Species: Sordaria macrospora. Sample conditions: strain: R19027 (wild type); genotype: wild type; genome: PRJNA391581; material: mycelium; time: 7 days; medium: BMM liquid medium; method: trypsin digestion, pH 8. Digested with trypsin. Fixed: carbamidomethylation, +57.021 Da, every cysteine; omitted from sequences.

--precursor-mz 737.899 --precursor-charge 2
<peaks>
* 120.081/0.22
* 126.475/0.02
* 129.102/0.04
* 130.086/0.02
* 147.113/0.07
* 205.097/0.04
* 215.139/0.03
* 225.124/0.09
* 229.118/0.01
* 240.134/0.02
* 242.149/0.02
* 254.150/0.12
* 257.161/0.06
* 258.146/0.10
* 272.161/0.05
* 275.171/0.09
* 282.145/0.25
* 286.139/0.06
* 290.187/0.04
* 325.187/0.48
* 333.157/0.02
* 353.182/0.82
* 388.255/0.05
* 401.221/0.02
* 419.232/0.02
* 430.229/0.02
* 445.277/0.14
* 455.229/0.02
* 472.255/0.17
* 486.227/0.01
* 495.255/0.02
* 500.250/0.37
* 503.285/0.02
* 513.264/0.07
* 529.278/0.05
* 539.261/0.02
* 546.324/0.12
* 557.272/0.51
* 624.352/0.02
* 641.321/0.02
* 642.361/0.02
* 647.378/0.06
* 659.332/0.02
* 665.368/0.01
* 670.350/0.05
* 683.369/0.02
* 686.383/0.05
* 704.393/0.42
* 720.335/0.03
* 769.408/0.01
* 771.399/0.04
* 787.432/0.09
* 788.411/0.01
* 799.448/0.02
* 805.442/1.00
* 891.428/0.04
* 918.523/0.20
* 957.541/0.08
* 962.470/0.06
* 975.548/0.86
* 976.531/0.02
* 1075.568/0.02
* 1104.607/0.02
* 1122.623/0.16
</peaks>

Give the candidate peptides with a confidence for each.
(pyro)-QLGAFGITGTTGLQK
Confidence in the match: very strong

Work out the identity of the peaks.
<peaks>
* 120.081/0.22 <immonium F>
* 126.475/0.02 <none>
* 129.102/0.04 <y1-H2O>
* 130.086/0.02 <y1-NH3>
* 147.113/0.07 <y1>
* 205.097/0.04 <int FG>
* 215.139/0.03 <int IT>
* 225.124/0.09 <b2>
* 229.118/0.01 <none>
* 240.134/0.02 <none>
* 242.149/0.02 <int LQ>
* 254.150/0.12 <a3>
* 257.161/0.06 <y2-H2O>
* 258.146/0.10 <y2-NH3>
* 272.161/0.05 <int GIT>
* 275.171/0.09 <y2>
* 282.145/0.25 <b3>
* 286.139/0.06 <none>
* 290.187/0.04 <none>
* 325.187/0.48 <a4>
* 333.157/0.02 <int GAFG>
* 353.182/0.82 <b4>
* 388.255/0.05 <y3>
* 401.221/0.02 <none>
* 419.232/0.02 <int FGIT>
* 430.229/0.02 <none>
* 445.277/0.14 <y4>
* 455.229/0.02 <none>
* 472.255/0.17 <a5>
* 486.227/0.01 <none>
* 495.255/0.02 <none>
* 500.250/0.37 <b5>
* 503.285/0.02 <none>
* 513.264/0.07 <none>
* 529.278/0.05 <a6>
* 539.261/0.02 <b6-H2O>
* 546.324/0.12 <y5>
* 557.272/0.51 <b6>
* 624.352/0.02 <none>
* 641.321/0.02 <none>
* 642.361/0.02 <a7>
* 647.378/0.06 <y6>
* 659.332/0.02 <none>
* 665.368/0.01 <none>
* 670.350/0.05 <b7>
* 683.369/0.02 <none>
* 686.383/0.05 <y7-H2O>
* 704.393/0.42 <y7>
* 720.335/0.03 <none>
* 769.408/0.01 <none>
* 771.399/0.04 <b8>
* 787.432/0.09 <y8-H2O>
* 788.411/0.01 <y8-NH3>
* 799.448/0.02 <none>
* 805.442/1.00 <y8>
* 891.428/0.04 <none>
* 918.523/0.20 <y9>
* 957.541/0.08 <y10-H2O>
* 962.470/0.06 <none>
* 975.548/0.86 <y10>
* 976.531/0.02 <none>
* 1075.568/0.02 <none>
* 1104.607/0.02 <y11-H2O>
* 1122.623/0.16 <y11>
</peaks>

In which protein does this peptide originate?
ABC transporter domain-containing protein (SMACR_00638, A0A8S8ZE05), residues 630 to 644.

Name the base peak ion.
m/z 805.442 is y8: the last 8 residues (TGTTGLQK), charge 1+.

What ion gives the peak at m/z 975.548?
m/z: 975.548 | Ion: y10 | Description: the last 10 residues (GITGTTGLQK), charge 1+